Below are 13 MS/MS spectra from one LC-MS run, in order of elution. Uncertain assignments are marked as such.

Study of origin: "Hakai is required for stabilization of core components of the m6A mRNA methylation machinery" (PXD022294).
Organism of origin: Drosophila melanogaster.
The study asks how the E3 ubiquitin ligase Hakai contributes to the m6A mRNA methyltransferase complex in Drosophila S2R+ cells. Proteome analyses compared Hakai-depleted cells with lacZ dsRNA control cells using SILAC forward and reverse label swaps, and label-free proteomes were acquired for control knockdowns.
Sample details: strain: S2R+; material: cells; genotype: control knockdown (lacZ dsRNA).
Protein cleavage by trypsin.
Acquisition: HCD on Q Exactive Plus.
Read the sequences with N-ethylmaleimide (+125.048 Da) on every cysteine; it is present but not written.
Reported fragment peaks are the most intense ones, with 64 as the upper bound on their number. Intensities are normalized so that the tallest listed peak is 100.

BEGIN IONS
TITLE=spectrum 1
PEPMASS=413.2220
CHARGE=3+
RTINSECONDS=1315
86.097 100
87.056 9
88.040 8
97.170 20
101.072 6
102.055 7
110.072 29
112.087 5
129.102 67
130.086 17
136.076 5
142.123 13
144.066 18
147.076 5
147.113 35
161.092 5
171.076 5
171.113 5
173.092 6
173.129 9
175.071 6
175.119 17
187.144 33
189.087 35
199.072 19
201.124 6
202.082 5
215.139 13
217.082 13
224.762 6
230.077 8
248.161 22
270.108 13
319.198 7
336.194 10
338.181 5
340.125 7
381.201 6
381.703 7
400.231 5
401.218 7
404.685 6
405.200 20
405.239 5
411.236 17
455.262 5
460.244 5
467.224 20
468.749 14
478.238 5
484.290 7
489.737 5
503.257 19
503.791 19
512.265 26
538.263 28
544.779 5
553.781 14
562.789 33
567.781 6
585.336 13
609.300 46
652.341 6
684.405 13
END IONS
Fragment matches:
mz,ion
147.113,y(1)
248.161,y(2)
484.290,y(4)
585.336,y(5)
684.405,y(6)
411.236,y(7)^2+
468.749,y(8)^2+
512.265,y(9)^2+
562.789,y(10)^2+
215.139,b(2)
129.102,y(1)-18
130.086,y(1)-17
503.257,y(9)-18^2+
553.781,y(10)-18^2+
187.144,a(2)
161.092,internal-TS-28
171.076,internal-TS-18
173.129,internal-VT-28
189.087,internal-TS
201.124,internal-VT
338.181,internal-HVT
340.125,internal-SN[Deamidated]H
86.097,imm(L/I)
110.072,imm(H)
Putative IDs: {"LTSN[Deamidated]HVTHVTK": 0.99}
Elemental formula: C53H88N16O18
Intensity explained: 57%
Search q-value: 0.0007
Neutral mass: 1236.644 Da

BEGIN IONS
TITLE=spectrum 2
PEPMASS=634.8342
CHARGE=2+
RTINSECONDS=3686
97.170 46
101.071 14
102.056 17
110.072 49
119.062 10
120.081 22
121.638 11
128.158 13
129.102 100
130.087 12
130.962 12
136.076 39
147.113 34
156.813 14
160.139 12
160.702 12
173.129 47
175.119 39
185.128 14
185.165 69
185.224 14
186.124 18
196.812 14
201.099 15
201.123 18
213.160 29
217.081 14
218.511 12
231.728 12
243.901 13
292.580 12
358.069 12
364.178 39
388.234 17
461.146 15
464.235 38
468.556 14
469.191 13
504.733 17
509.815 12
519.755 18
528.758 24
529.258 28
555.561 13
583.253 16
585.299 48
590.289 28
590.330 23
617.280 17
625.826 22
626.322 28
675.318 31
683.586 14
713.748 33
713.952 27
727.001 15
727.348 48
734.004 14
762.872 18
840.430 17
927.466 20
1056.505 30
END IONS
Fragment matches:
mz,ion
175.119,y(1)
388.234,y(3)
590.289,y(5)
727.348,y(6)
364.178,y(6)^2+
840.430,y(7)
927.466,y(8)
464.235,y(8)^2+
1056.505,y(9)
528.758,y(9)^2+
585.299,y(10)^2+
213.160,b(2)
519.755,y(9)-18^2+
185.165,a(2)
625.826,precursor-18^2+
626.322,precursor-17^2+
102.056,imm(E)
110.072,imm(H)
529.258,y(9)^2+ 13C
Putative IDs: {"VLESLHSN[Deamidated]NVR": 0.95}
Elemental formula: C53H89N17O19
Intensity explained: 42%
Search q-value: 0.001
Neutral mass: 1267.654 Da

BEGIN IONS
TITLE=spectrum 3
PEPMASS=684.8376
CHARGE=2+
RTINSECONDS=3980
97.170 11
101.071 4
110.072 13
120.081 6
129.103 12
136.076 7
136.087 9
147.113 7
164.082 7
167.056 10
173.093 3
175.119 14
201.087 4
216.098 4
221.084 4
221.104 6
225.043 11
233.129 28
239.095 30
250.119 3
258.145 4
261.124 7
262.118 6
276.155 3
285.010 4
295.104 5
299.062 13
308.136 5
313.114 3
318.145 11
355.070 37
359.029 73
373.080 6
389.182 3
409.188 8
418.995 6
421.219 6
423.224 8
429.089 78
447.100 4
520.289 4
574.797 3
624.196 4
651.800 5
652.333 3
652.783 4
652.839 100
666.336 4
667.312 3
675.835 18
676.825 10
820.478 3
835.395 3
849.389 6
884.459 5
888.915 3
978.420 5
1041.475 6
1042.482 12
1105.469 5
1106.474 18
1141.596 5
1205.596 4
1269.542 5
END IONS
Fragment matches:
mz,ion
175.119,y(1)
849.389,y(7)
1205.596,y(11)
164.082,b(1)
221.104,b(2)
308.136,b(3)
421.219,b(4)
520.289,b(5)
884.459,y(8)-64
1141.596,y(11)-64
136.087,a(1)
652.839,precursor-64^2+
675.835,precursor-18^2+
101.071,imm(Q)
110.072,imm(H)
Putative IDs: {"[Delta:H(2)C(2)]-HGSLVM[Oxidation]QNVGER": 0.35}
Neutral mass: 1367.661 Da

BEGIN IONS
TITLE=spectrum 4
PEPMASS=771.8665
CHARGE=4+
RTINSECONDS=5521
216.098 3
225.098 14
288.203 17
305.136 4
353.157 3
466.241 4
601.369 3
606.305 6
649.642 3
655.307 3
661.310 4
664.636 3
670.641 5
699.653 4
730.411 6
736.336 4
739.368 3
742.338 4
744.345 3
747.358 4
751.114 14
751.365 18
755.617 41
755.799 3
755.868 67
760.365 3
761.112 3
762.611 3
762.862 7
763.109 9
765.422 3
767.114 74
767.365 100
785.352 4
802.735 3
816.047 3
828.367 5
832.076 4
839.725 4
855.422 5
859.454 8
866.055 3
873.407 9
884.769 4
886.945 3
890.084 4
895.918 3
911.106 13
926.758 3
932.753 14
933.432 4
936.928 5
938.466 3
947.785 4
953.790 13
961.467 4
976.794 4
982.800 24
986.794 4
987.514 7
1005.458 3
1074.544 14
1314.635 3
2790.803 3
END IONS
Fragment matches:
mz,ion
288.203,y(2)
601.369,y(5)
730.411,y(6)
859.454,y(7)
987.514,y(8)
1074.544,y(9)
606.305,y(10)^2+
816.047,y(21)^3+
839.725,y(22)^3+
873.407,y(23)^3+
911.106,y(24)^3+
953.790,y(25)^3+
982.800,y(26)^3+
225.098,b(2)
353.157,b(3)
466.241,b(4)
739.368,b(7)
938.466,b(9)
936.928,b(17)^2+
1005.458,b(18)^2+
670.641,b(18)^3+
699.653,b(19)^3+
742.338,b(20)^3+
785.352,b(21)^3+
828.367,b(22)^3+
866.055,b(23)^3+
932.753,b(25)^3+
755.617,precursor-64^4+
767.114,precursor-18^4+
767.365,precursor-17^4+
216.098,internal-SQ
755.868,precursor-64^4+ 13C
Putative IDs: {"HSQLTATAQAEREQM[Oxidation]SSHSQEELAELR as its M+1 isotope": 0.99}
Elemental formula: C124H203N41O49S
Intensity explained: 77%
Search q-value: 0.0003
Neutral mass: 3083.437 Da (M+1 peak)

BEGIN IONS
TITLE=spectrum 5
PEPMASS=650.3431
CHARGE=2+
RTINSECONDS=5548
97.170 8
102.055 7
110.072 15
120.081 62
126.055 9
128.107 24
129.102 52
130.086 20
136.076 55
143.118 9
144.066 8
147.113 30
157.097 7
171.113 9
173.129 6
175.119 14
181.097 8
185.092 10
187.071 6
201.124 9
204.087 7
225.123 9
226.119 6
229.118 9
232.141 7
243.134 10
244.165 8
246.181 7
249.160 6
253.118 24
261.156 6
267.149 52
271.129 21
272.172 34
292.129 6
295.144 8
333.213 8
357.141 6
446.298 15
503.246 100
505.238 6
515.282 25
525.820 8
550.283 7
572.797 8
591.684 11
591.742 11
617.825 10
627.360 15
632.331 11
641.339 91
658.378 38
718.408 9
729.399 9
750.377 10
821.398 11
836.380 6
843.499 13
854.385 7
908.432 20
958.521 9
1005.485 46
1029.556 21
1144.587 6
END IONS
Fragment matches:
mz,ion
147.113,y(1)
246.181,y(2)
333.213,y(3)
446.298,y(4)
658.378,y(6)
843.499,y(8)
958.521,y(9)
1029.556,y(10)
515.282,y(10)^2+
1144.587,y(11)
572.797,y(11)^2+
271.129,b(2)
854.385,b(8)
129.102,y(1)-18
130.086,y(1)-17
253.118,b(2)-18
836.380,b(8)-18
128.107,a(1)
243.134,a(2)
641.339,precursor-18^2+
Putative IDs: {"[Acetyl]-LDADGKPDLSVK": 0.85}
Elemental formula: C56H94N14O21
Intensity explained: 39%
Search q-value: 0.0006
Neutral mass: 1298.672 Da

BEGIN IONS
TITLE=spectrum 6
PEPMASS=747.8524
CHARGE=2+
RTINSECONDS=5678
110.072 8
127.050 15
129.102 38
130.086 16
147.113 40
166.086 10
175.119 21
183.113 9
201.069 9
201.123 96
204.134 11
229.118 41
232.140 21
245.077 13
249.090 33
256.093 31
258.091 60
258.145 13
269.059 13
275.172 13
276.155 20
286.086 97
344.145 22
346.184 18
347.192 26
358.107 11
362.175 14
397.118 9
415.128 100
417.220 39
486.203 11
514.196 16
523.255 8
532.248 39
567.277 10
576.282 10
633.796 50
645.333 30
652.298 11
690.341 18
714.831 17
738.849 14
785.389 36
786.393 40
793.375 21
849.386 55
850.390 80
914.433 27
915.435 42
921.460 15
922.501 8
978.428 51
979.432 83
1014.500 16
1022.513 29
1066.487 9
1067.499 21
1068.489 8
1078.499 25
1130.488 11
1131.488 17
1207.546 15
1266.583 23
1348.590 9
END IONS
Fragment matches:
mz,ion
147.113,y(1)
276.155,y(2)
347.192,y(3)
793.375,y(6)
921.460,y(7)
1022.513,y(8)
576.282,y(9)^2+
1266.583,y(10)
633.796,y(10)^2+
690.341,y(11)^2+
229.118,b(2)
344.145,b(3)
1348.590,b(11)
129.102,y(1)-18
130.086,y(1)-17
258.145,y(2)-18
567.277,y(9)-18^2+
1131.488,b(9)-17
201.123,a(2)
738.849,precursor-18^2+
Putative IDs: {"DIDETKDW[Dioxidation]IAEK": 0.85}
Elemental formula: C64H99N15O26
Intensity explained: 30%
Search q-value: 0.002
Neutral mass: 1493.690 Da

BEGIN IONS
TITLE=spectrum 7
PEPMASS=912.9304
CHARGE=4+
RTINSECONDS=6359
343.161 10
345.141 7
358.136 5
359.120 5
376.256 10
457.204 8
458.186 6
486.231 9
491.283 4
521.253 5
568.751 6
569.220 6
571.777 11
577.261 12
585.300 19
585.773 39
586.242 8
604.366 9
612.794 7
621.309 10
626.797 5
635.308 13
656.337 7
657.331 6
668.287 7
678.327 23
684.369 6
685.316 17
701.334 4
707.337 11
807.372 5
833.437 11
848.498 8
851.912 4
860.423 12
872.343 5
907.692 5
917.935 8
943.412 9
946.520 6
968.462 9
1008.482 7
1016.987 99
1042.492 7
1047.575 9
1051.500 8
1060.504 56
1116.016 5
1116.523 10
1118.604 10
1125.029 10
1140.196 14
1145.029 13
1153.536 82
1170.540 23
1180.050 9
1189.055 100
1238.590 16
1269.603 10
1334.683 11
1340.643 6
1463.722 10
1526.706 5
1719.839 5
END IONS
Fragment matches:
mz,ion
376.256,y(3)
491.283,y(4)
604.366,y(5)
833.437,y(7)
946.520,y(8)
1047.575,y(9)
1118.604,y(10)
1334.683,y(12)
1463.722,y(13)
1719.839,y(15)
860.423,y(15)^2+
917.935,y(16)^2+
968.462,y(17)^2+
1016.987,y(18)^2+
678.327,y(18)^3+
1060.504,y(19)^2+
707.337,y(19)^3+
1125.029,y(20)^2+
1153.536,y(21)^2+
1189.055,y(22)^2+
1238.590,y(23)^2+
1140.196,y(31)^3+
343.161,b(3)
457.204,b(4)
586.242,b(5)
685.316,b(6)
521.253,b(9)^2+
1170.540,b(10)
585.773,b(10)^2+
1269.603,b(11)
635.308,b(11)^2+
1340.643,b(12)
1526.706,b(14)
807.372,b(15)^2+
851.912,y(15)-17^2+
1008.482,y(18)-17^2+
1051.500,y(19)-18^2+
1116.016,y(20)-18^2+
1145.029,y(21)-17^2+
1180.050,y(22)-18^2+
569.220,b(5)-17
668.287,b(6)-17
577.261,b(10)-17^2+
626.797,b(11)-17^2+
345.141,internal-TDQ
358.136,internal-QDN
359.120,internal-DNE
458.186,internal-DNEV
486.231,internal-KNNE
1116.523,y(20)-18^2+ 13C
Putative IDs: {"VQDNEVKNNEVAGESPTDQQESEATLNDLDKTK as its M+3 isotope": 0.99}
Elemental formula: C148H241N43O64
Intensity explained: 88%
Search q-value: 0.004
Neutral mass: 3647.692 Da (M+3 peak)

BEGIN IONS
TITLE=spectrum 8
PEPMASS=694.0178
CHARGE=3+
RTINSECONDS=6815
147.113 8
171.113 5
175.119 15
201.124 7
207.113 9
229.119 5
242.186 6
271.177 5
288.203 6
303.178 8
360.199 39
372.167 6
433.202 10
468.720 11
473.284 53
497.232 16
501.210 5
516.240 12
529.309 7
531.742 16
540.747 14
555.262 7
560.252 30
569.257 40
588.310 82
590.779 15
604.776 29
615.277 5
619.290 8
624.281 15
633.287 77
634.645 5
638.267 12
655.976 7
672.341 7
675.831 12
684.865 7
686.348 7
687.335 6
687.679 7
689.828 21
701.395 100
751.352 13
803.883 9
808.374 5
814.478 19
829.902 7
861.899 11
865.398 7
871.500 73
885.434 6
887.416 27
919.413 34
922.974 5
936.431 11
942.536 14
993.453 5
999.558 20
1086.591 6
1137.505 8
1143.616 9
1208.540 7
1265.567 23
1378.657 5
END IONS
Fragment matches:
mz,ion
175.119,y(1)
303.178,y(3)
360.199,y(4)
473.284,y(5)
588.310,y(6)
701.395,y(7)
814.478,y(8)
871.500,y(9)
942.536,y(10)
999.558,y(11)
1086.591,y(12)
1143.616,y(13)
922.974,y(20)^2+
372.167,b(3)
501.210,b(4)
638.267,b(5)
751.352,b(6)
808.374,b(7)
865.398,b(8)
433.202,b(8)^2+
936.431,b(9)
468.720,b(9)^2+
993.453,b(10)
497.232,b(10)^2+
540.747,b(11)^2+
1137.505,b(12)
569.257,b(12)^2+
1208.540,b(13)
604.776,b(13)^2+
1265.567,b(14)
633.287,b(14)^2+
1378.657,b(15)
689.828,b(15)^2+
803.883,b(17)^2+
531.742,b(11)-18^2+
560.252,b(12)-18^2+
624.281,b(14)-18^2+
207.113,a(2)
687.679,precursor-18^3+
171.113,internal-IG
201.124,internal-LD-28
229.119,internal-LD
Putative IDs: {"AYHEHIGGAGSGAGLLDIGGAR as its M+1 isotope": 0.99}
Elemental formula: C89H139N29O29
Intensity explained: 80%
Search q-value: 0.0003
Neutral mass: 2079.032 Da (M+1 peak)

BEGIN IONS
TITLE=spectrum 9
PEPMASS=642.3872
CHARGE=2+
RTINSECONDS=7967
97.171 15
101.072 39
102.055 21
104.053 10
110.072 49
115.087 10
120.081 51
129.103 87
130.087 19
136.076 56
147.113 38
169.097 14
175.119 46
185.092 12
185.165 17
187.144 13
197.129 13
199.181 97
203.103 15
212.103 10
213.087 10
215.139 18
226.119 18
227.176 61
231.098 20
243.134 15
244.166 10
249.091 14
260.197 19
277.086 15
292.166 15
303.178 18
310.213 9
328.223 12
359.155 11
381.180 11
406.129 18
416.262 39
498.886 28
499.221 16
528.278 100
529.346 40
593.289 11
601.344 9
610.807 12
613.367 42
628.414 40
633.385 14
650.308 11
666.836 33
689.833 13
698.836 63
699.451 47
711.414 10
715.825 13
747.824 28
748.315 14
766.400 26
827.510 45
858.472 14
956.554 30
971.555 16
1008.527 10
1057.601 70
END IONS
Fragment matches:
mz,ion
175.119,y(1)
303.178,y(2)
416.262,y(3)
529.346,y(4)
628.414,y(5)
699.451,y(6)
827.510,y(7)
956.554,y(8)
1057.601,y(9)
227.176,b(2)
328.223,b(3)
310.213,b(3)-18
199.181,a(2)
633.385,precursor-18^2+
359.155,internal-TQ[Deamidated]Q
101.072,imm(Q)
Putative IDs: {"LLTQ[Deamidated]QAVLLQR": 0.99}
Elemental formula: C57H102N16O17
Intensity explained: 36%
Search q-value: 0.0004
Neutral mass: 1282.760 Da

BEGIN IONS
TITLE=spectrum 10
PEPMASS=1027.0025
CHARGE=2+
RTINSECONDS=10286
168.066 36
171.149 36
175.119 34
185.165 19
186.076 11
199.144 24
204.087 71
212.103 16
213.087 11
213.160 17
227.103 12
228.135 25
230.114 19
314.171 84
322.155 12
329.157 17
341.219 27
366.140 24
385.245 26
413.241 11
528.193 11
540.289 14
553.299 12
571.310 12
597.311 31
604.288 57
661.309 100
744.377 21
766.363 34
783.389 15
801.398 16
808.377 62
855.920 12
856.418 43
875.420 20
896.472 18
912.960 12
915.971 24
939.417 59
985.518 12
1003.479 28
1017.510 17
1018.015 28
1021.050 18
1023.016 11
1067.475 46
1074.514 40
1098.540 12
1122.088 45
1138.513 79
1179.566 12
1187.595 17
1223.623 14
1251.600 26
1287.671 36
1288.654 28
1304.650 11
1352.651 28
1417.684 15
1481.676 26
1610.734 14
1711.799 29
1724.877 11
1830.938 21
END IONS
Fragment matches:
mz,ion
175.119,y(1)
322.155,y(2)
604.288,y(5)
661.309,y(6)
808.377,y(7)
939.417,y(8)
1067.475,y(9)
1138.513,y(10)
1251.600,y(11)
1352.651,y(12)
1481.676,y(13)
1610.734,y(14)
213.160,b(2)
341.219,b(3)
571.310,b(5)
801.398,b(7)
985.518,b(9)
540.289,y(5)-64
597.311,y(6)-64
744.377,y(7)-64
875.420,y(8)-64
1003.479,y(9)-64
1074.514,y(10)-64
1187.595,y(11)-64
1288.654,y(12)-64
1417.684,y(13)-64
553.299,b(5)-18
783.389,b(7)-18
896.472,b(8)-18
185.165,a(2)
212.103,internal-GPG
228.135,internal-VQ
230.114,internal-QT
Putative IDs: {"LVQTEETLAQMFGPGQM[Oxidation]R as its M+1 isotope": 0.98}
Elemental formula: C87H142N24O29S2
Intensity explained: 56%
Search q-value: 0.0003
Neutral mass: 2051.990 Da (M+1 peak)

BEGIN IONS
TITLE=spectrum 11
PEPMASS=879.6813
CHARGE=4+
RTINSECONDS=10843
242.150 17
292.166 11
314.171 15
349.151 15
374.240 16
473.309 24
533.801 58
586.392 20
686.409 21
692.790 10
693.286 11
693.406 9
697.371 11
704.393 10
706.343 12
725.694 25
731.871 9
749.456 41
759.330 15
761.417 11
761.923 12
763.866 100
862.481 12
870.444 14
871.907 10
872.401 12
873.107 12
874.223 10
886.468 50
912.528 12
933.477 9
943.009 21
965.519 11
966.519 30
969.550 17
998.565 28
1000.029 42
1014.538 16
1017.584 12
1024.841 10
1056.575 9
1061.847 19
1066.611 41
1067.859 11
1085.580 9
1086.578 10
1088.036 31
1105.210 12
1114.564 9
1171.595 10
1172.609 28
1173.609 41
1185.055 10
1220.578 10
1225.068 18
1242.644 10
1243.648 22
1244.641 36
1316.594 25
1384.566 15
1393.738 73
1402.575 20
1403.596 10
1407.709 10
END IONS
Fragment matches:
mz,ion
374.240,y(3)
473.309,y(4)
586.392,y(5)
749.456,y(6)
912.528,y(7)
969.550,y(8)
533.801,y(9)^2+
1393.738,y(12)
697.371,y(12)^2+
761.417,y(13)^2+
886.468,y(15)^2+
943.009,y(16)^2+
1000.029,y(17)^2+
1056.575,y(18)^2+
1024.841,y(26)^3+
1105.210,y(28)^3+
314.171,b(3)
1402.575,b(12)
871.907,b(15)^2+
1384.566,b(12)-18
692.790,b(12)-18^2+
693.286,b(12)-17^2+
242.150,internal-IQ
292.166,internal-YK
761.923,y(13)^2+ 13C
872.401,b(15)^2+ 13C
Putative IDs: {"AEIQCTDKDDGTLNISYKPTEPGYYIVNLK as its M+2 isotope": 0.95}
Elemental formula: C156H241N37O53S
Intensity explained: 43%
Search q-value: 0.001
Neutral mass: 3514.696 Da (M+2 peak)

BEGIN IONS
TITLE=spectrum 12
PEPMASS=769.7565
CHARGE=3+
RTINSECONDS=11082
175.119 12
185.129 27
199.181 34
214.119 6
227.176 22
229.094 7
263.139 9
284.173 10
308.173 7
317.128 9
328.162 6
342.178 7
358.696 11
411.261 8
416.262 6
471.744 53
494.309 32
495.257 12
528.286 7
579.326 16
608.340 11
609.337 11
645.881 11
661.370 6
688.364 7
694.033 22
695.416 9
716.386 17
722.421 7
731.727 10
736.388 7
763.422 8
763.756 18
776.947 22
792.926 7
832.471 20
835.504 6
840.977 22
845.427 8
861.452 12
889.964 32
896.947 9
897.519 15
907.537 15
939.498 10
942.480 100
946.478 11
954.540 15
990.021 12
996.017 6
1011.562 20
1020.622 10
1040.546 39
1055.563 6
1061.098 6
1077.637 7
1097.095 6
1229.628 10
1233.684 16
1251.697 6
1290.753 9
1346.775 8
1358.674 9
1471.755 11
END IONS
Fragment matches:
mz,ion
175.119,y(1)
416.262,y(3)
579.326,y(4)
716.386,y(5)
358.696,y(5)^2+
845.427,y(6)
942.480,y(7)
471.744,y(7)^2+
1055.563,y(8)
528.286,y(8)^2+
1229.628,y(10)
1358.674,y(11)
1471.755,y(12)
736.388,y(12)^2+
792.926,y(13)^2+
861.452,y(14)^2+
889.964,y(15)^2+
939.498,y(16)^2+
990.021,y(17)^2+
1040.546,y(18)^2+
694.033,y(18)^3+
1097.095,y(19)^2+
731.727,y(19)^3+
227.176,b(2)
722.421,b(7)
835.504,b(8)
1077.637,b(10)
1251.697,b(12)
411.261,b(4)-18
1233.684,b(12)-18
1346.775,b(13)-18
199.181,a(2)
763.422,precursor-18^3+
308.173,internal-GHL
763.756,precursor-18^3+ 13C
Putative IDs: {"LLTTVGHLLESSLPEHYQLR as its M+1 isotope": 0.99}
Elemental formula: C104H168N28O31
Intensity explained: 61%
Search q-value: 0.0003
Neutral mass: 2306.248 Da (M+1 peak)

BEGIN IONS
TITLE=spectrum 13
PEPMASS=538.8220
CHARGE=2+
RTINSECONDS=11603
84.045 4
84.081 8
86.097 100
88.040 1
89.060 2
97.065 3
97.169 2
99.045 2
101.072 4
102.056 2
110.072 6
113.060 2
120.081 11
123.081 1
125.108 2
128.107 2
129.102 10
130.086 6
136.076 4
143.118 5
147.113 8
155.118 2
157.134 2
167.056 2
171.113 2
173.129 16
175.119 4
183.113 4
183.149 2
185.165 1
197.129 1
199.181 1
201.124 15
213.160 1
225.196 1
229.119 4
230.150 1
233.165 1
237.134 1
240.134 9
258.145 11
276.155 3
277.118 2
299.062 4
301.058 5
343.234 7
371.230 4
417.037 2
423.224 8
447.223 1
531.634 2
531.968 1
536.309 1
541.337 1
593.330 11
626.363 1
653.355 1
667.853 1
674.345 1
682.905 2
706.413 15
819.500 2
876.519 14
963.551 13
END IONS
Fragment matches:
mz,ion
147.113,y(1)
276.155,y(2)
423.224,y(3)
536.309,y(4)
593.330,y(5)
706.413,y(6)
819.500,y(7)
876.519,y(8)
963.551,y(9)
201.124,b(2)
258.145,b(3)
371.230,b(4)
541.337,b(6)
129.102,y(1)-18
130.086,y(1)-17
183.113,b(2)-18
240.134,b(3)-18
173.129,a(2)
230.150,a(3)
343.234,a(4)
143.118,internal-GI-28
171.113,internal-GI
277.118,internal-FQ[Deamidated]
447.223,internal-GIFQ[Deamidated]
84.081,imm(K-17)
86.097,imm(L/I)
120.081,imm(F)
Putative IDs: {"LSGILGIFQ[Deamidated]K": 0.99}
Elemental formula: C51H85N11O14
Intensity explained: 77%
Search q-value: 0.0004
Neutral mass: 1075.629 Da